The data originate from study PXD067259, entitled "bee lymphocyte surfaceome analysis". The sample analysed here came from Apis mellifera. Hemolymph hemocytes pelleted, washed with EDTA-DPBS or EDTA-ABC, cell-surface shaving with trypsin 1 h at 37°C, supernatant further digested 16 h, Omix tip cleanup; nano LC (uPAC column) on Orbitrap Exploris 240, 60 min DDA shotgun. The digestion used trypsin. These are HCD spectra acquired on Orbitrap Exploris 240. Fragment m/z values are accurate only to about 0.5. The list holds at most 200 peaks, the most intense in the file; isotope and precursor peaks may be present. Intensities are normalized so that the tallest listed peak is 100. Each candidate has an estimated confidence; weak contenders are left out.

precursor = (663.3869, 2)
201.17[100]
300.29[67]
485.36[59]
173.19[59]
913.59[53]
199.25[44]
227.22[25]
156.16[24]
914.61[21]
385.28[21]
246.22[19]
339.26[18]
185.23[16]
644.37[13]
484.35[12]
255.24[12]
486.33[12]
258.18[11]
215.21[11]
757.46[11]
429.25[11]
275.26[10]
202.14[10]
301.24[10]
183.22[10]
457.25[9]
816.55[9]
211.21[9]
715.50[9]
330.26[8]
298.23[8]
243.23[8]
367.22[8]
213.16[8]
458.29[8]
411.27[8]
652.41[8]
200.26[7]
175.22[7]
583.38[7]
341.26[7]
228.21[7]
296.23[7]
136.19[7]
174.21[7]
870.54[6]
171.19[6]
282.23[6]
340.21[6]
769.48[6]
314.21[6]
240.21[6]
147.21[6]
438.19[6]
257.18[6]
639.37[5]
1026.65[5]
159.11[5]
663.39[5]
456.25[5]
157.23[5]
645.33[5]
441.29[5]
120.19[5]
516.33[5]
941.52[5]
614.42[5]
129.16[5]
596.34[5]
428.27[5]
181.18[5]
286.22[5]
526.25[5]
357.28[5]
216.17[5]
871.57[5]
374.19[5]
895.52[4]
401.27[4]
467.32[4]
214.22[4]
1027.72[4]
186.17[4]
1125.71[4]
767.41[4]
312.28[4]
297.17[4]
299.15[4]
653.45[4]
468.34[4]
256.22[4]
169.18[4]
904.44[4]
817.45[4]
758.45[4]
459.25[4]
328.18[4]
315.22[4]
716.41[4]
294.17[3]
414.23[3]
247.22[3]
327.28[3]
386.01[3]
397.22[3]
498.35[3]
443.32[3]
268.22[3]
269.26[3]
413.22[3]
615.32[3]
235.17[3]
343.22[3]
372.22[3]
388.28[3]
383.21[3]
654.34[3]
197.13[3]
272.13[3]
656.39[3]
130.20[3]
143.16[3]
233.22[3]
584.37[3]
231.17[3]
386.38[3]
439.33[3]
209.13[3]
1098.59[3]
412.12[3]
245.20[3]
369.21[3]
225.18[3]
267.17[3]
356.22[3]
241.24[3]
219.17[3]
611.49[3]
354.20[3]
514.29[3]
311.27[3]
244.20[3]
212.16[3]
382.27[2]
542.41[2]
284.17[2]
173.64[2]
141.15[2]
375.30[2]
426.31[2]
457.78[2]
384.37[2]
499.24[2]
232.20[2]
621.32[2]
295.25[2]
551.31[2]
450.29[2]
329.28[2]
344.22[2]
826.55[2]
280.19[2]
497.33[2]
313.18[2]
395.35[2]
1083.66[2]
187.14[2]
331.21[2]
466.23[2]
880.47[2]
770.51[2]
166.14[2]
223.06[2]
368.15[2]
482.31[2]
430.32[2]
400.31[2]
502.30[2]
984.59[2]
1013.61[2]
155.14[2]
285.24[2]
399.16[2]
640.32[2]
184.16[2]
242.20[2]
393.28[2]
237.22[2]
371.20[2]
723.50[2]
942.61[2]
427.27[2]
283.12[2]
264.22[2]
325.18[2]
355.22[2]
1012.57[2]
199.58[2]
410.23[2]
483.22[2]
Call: SIVLPTTEPLQK, probability 0.99
PTMs: none | Molecular formula: C60H104N14O19 | Calculated monoisotopic mass: 1324.7602 Da | Precursor mass error: -0.7 ppm | Explained intensity: 38% | Backbone bonds with an ion: 10 of 11 | Species: Apis mellifera | Peptide ends: one end was not made by the enzyme | Order not fixed by the main ion series: S1-I2
Assignments:
y1	147.21
a2	173.19
b2-H2O	183.22
b2	201.17
y2-NH3	258.18
y2	275.26
b3-H2O	282.23
b3	300.29
a4	385.28
y3	388.28
b4-H2O	395.35
y8++	457.25
y4	485.36
y4 13C	486.33
b6	611.49
y5	614.42
y6	715.50
y6 13C	716.41
y7	816.55
y7 13C	817.45
y8-H2O	895.52
y8	913.59
y8 13C	914.61
y9	1026.65
y9 13C	1027.72
y10	1125.71